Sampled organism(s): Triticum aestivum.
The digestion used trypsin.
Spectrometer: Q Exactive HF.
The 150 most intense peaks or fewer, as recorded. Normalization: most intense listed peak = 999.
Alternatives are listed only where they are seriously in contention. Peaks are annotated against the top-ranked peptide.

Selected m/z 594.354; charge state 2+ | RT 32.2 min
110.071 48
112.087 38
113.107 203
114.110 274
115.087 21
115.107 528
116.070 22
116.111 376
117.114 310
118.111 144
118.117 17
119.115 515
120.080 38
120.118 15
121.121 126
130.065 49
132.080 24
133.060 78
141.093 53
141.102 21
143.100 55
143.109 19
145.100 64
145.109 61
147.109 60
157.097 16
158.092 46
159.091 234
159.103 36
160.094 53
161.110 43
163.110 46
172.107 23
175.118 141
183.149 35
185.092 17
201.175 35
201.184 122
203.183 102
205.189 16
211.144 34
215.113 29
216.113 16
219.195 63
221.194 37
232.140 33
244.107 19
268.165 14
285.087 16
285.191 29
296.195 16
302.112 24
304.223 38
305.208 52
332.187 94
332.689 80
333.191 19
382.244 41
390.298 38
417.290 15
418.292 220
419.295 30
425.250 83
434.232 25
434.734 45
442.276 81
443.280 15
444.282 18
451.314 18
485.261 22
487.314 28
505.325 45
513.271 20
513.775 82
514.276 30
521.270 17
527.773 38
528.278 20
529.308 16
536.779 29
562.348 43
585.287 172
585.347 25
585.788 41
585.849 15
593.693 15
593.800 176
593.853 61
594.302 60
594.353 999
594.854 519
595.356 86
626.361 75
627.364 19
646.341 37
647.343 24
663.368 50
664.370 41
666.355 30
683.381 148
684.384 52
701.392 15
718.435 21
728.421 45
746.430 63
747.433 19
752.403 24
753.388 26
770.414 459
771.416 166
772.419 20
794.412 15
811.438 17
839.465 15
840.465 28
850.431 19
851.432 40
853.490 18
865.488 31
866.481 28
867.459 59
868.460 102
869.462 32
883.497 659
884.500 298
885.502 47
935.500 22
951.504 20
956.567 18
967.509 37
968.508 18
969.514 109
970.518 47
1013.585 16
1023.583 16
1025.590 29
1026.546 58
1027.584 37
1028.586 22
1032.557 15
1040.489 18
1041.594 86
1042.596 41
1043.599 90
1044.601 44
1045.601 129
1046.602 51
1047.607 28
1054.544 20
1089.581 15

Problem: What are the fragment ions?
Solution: 112.087 immonium R-NH3, 113.107 tag reporter, 114.110 tag reporter, 115.107 tag reporter, 116.111 tag reporter, 117.114 tag reporter, 118.111 tag reporter, 118.117 tag reporter, 119.115 tag reporter, 120.118 tag reporter, 121.121 tag reporter, 158.092 y(1)-NH3, 175.118 y(1), 215.113 y(2)-NH3, 232.140 y(2), 268.165 int PLG, 390.298 a(1), 418.292 b(1), 419.295 b(1) 13C, 425.250 y(4)-NH3, 442.276 y(4), 443.280 y(4) 13C, 487.314 b(2)-H2O, 505.325 b(2), 529.308 y(5), 562.348 b(3), 585.347 parent-H2O^2, 585.849 parent-H2O^2 13C, 594.353 parent^2, 594.854 parent^2 13C, 595.356 parent^2 13C2, 626.361 y(6), 627.364 y(6) 13C, 666.355 y(7)-NH3, 683.381 y(7), 684.384 y(7) 13C, 718.435 a(5), 728.421 b(5)-H2O, 746.430 b(5), 747.433 b(5) 13C, 752.403 y(8)-H2O, 753.388 y(8)-NH3, 770.414 y(8), 771.416 y(8) 13C, 772.419 y(8) 13C2, 956.567 b(7), 1013.585 b(8)

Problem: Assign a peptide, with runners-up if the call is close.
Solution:
  [iTRAQ8plex]-LSGPSPLGR [99%]

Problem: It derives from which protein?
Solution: Eukaryotic translation initiation factor 4B1 (EIF4B, Q9AUJ7), residues 173 to 181 (not unique: other genes encoding it, 3).